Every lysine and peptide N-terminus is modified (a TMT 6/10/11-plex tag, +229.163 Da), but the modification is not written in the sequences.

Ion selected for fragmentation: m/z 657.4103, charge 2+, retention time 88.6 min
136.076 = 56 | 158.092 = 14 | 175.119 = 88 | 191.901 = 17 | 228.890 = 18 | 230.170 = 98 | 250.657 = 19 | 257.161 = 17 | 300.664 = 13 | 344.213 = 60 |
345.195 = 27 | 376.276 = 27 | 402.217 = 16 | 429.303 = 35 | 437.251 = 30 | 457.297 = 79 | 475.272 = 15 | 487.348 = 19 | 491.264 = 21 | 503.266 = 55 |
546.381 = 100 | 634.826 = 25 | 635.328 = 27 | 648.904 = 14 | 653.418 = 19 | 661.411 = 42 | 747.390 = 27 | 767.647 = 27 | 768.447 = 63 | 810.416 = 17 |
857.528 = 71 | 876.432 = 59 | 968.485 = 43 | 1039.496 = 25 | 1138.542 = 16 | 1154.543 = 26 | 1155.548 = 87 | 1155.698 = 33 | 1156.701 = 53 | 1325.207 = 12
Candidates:
* NLPVDGLK (90%)
Modified residues: only the fixed ones
Precursor mass error: -4.6 ppm
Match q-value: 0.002
Fragment ions:
376.276	y1
546.381	y3
661.411	y4
857.528	y6
344.213	b1
457.297	b2
653.418	b4
768.447	b5
429.303	a2
648.904	p-NH3++
230.170	tag ion
Probably mixed in: DGTPFEYVR, 2+, precursor 656.84. Ions: y1 175.119, b2 402.217, y3 437.251, b3 503.266, b5 747.390, y6 810.416, b6 876.432, y8 968.485, b7 1039.496

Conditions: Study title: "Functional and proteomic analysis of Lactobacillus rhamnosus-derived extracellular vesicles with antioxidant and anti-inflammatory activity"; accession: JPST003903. The biological material was derived from Lacticaseibacillus rhamnosus. Conditions of this sample: strain: BS-Pro-8 (KCTC 15876BP); material: bacterial vesicles (extracellular vesicles and cell-derived vesicles, pooled); method: TMT 6-plex, nano-LC C18, Orbitrap Exploris 480; tmt channels: extracellular vesicles and cell-derived vesicles. Enzyme used for proteolysis: trypsin. Fragmentation technique: HCD.